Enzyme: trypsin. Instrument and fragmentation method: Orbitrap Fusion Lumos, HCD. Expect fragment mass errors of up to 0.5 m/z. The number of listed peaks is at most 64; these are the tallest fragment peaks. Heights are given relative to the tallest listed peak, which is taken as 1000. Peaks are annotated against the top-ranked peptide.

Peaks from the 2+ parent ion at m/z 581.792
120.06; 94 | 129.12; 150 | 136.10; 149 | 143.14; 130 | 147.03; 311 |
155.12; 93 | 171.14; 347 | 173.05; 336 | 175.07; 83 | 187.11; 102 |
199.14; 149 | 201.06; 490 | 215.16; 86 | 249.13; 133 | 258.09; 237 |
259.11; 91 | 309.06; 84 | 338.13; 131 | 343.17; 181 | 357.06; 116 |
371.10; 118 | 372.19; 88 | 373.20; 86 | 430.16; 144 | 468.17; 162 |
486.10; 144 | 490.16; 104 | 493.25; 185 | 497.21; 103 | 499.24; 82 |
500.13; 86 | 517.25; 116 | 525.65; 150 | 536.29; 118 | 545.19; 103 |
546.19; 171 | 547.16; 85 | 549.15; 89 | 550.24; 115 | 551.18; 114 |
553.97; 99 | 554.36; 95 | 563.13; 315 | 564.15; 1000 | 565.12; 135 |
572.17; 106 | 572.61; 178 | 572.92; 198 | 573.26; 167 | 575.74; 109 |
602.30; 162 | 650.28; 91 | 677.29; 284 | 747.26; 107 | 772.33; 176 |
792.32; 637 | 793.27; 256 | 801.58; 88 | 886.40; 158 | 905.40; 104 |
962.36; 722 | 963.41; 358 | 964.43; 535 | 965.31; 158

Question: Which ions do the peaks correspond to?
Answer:
m/z 147.03: y1 +K
m/z 493.25: y4 +SC(cam)V
m/z 564.15: y5 +A
m/z 677.29: y6 +L
m/z 792.32: y7 +D
m/z 905.40: y8 +L
m/z 962.36: y9 +G
m/z 201.06: b2 +AE
m/z 258.09: b3 +G
m/z 371.10: b4 +L
m/z 486.10: b5 +D
m/z 468.17: b5-H2O
m/z 173.05: a2
m/z 343.17: a4
m/z 546.19: y5-H2O or y10^2
m/z 572.92: precursor-H2O^2
m/z 565.12: y5 isotope
m/z 793.27: y7 isotope
m/z 963.41: y9 isotope

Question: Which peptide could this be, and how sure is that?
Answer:
1. AEGLDLASC(cam)VK [high]

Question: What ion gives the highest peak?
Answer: The identity of the m/z 564.15 peak is y5: the last 5 residues (ASCVK), charge 1+.

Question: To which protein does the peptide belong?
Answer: ATP-dependent RNA helicase DDX55 (Ddx55, Q6ZPL9), residues 153 to 163.

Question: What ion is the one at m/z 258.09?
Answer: mz=258.09; ion=b3; description=the first 3 residues (AEG), charge 1+